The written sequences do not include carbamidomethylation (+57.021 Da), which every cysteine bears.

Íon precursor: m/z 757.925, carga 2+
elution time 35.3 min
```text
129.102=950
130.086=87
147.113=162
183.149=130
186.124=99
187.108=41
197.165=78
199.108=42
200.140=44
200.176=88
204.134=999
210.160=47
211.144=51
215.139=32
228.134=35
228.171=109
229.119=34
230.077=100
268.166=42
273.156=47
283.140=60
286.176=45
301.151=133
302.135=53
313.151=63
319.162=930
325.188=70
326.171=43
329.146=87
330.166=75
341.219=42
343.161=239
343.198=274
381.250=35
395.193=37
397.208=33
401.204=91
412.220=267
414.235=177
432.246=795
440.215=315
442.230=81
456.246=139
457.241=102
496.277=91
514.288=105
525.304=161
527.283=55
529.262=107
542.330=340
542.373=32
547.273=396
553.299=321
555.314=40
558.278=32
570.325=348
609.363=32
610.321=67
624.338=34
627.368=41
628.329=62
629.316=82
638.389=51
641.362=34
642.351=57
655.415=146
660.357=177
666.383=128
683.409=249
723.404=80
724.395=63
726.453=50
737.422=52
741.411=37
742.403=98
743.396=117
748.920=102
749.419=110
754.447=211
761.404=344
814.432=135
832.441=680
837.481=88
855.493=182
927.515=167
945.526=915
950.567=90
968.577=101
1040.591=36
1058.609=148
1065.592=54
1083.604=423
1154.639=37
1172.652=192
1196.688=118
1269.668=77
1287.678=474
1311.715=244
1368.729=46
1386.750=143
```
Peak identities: y1-H2O at 129.102, y1-NH3 at 130.086, y1 at 147.113, y2-H2O at 186.124, y2-NH3 at 187.108, NI-CO internal at 200.140, a2 at 200.176, y2 at 204.134, b2-H2O at 210.160, b2-NH3 at 211.144, TI internal at 215.139, NI internal at 228.134, b2 at 228.171, ID internal at 229.119, DN internal at 230.077, IAT-H2O internal at 268.166, IAT internal at 286.176, y3-H2O at 301.151, y3-NH3 at 302.135, y3 at 319.162, b3-H2O at 325.188, b3-NH3 at 326.171, VDN internal at 329.146, TID internal at 330.166, NII internal at 341.219, DNI internal at 343.161, b3 at 343.198, ATID internal at 401.204, y4-H2O at 414.235, y4 at 432.246, b4-NH3 at 440.215, VDNI internal at 442.230, DNII internal at 456.246, b4 at 457.241, y5-H2O at 529.262, a5 at 542.330, y5 at 547.273, b5-NH3 at 553.299, b5 at 570.325, y6-H2O at 642.351, a6 at 655.415, y6 at 660.357, b6-NH3 at 666.383, b6 at 683.409, a7 at 726.453, b7-NH3 at 737.422, y7-H2O at 743.396, precursor-H2O²⁺ at 748.920, precursor-NH3²⁺ at 749.419, b7 at 754.447, y7 at 761.404, y8-H2O at 814.432, y8 at 832.441, b8-H2O at 837.481, b8 at 855.493, y9-H2O at 927.515, y9 at 945.526, b9-H2O at 950.567, b9 at 968.577, y10-H2O at 1040.591, y10 at 1058.609, b10-H2O at 1065.592, b10 at 1083.604, y11-H2O at 1154.639, y11 at 1172.652, b11 at 1196.688, y12-H2O at 1269.668, y12 at 1287.678, b12 at 1311.715, b13 at 1368.729, y13 at 1386.750
First choice: KVDNIIATIDLN[Deamidated]GK
Probability: 99%
Competing matches: none
PTMs: deamidation on N12 | Elemental formula: C66H115N17O23 | Calculated monoisotopic mass: 1513.8352 Da | Bond coverage: 13 of 13 | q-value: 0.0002 | Precursor neutral mass: 1513.835 Da | Residues whose order the peaks leave open: none

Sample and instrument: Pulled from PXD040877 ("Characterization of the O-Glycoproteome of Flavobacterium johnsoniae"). Sample: Flavobacterium johnsoniae UW101. Recorded for this sample: strain: UW101; extract: SDS-PAGE gel bands, trypsin digest. Digestion protease: trypsin. Tandem mass spectra were obtained on Orbitrap Fusion Lumos.